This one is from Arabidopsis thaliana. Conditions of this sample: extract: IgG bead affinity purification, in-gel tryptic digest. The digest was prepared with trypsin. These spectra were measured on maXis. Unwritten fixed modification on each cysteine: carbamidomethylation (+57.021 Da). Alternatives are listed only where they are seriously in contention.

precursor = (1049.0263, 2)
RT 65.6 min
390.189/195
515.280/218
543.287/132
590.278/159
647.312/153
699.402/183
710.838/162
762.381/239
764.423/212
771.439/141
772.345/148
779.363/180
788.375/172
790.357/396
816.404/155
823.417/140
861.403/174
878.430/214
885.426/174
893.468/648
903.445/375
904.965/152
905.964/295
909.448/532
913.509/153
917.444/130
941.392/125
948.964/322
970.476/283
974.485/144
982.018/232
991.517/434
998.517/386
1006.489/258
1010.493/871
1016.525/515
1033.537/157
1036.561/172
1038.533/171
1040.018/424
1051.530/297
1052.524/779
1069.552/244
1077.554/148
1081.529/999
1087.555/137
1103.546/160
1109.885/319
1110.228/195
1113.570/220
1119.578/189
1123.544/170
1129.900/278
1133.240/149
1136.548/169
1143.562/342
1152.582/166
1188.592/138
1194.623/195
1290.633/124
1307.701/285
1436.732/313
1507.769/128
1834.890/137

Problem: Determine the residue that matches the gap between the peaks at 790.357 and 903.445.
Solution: Peak-to-peak difference 113.088; matches leucine or isoleucine (L/I), residue mass 113.084.

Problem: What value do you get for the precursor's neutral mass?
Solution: 2096.038 Da = 2 × (m/z − 1.00728).

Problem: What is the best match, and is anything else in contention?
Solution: TVAGSSSAELLATFCDNILK
Conf.: confident
Other possibilities: none

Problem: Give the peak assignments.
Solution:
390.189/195 n/a
515.280/218 n/a
543.287/132 n/a
590.278/159 b7
647.312/153 n/a
699.402/183 n/a
710.838/162 n/a
762.381/239 y6
764.423/212 n/a
771.439/141 n/a
772.345/148 b9-H2O
779.363/180 n/a
788.375/172 n/a
790.357/396 b9
816.404/155 n/a
823.417/140 n/a
861.403/174 n/a
878.430/214 n/a
885.426/174 b10-H2O
893.468/648 n/a
903.445/375 b10
904.965/152 n/a
905.964/295 n/a
909.448/532 y7
913.509/153 n/a
917.444/130 n/a
941.392/125 n/a
948.964/322 y18^2
970.476/283 n/a
974.485/144 n/a
982.018/232 n/a
991.517/434 n/a
998.517/386 y19^2
1006.489/258 n/a
1010.493/871 y8
1016.525/515 b11
1033.537/157 n/a
1036.561/172 n/a
1038.533/171 n/a
1040.018/424 parent-H2O^2
1051.530/297 n/a
1052.524/779 n/a
1069.552/244 b12-H2O
1077.554/148 n/a
1081.529/999 y9
1087.555/137 b12
1103.546/160 n/a
1109.885/319 n/a
1110.228/195 n/a
1113.570/220 n/a
1119.578/189 n/a
1123.544/170 n/a
1129.900/278 n/a
1133.240/149 n/a
1136.548/169 n/a
1143.562/342 n/a
1152.582/166 n/a
1188.592/138 b13
1194.623/195 y10
1290.633/124 n/a
1307.701/285 y11
1436.732/313 y12
1507.769/128 y13
1834.890/137 n/a

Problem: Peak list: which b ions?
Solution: b7, b9, b10, b11, b12 and b13.

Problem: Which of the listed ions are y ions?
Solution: y6, y7, y8, y9, y10, y11, y12, y13, y18 and y19.

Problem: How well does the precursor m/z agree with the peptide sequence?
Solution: The calculated m/z is 1049.0303, so the error is -3.8 ppm.

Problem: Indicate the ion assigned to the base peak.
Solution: The m/z 1081.529 peak is y9, meaning the last 9 residues (ATFCDNILK), charge 1+.